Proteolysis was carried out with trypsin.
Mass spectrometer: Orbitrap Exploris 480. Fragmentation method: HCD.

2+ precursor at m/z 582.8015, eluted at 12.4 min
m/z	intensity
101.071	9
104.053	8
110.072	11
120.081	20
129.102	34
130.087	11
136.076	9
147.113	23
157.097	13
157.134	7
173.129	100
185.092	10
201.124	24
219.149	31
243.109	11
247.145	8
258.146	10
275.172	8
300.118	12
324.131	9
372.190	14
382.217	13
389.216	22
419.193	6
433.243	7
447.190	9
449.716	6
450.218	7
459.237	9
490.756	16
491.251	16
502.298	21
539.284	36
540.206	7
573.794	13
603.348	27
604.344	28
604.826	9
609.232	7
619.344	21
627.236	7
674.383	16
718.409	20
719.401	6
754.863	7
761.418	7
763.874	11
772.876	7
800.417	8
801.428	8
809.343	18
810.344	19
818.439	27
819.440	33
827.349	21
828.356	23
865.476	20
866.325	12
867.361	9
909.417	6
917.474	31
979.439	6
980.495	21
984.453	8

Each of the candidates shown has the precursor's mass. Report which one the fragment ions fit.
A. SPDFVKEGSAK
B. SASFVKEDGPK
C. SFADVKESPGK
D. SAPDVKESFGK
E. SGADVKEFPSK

A. How many b and y ions match? 12 for A, 2 for B, 2 for C, 2 for D and 2 for E.

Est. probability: 99%
Annotation: 120.081 = immonium F, 129.102 = y1-H2O, 130.087 = y1-NH3, 147.113 = y1, 157.097 = a2, 185.092 = b2, 201.124 = y2-NH3, 300.118 = b3, 419.193 = a4, 433.243 = y8 2+, 447.190 = b4, 490.756 = y9 2+, 491.251 = y5, 539.284 = y10 2+, 573.794 = precursor-H2O 2+, 619.344 = y6, 718.409 = y7, 865.476 = y8, 980.495 = y9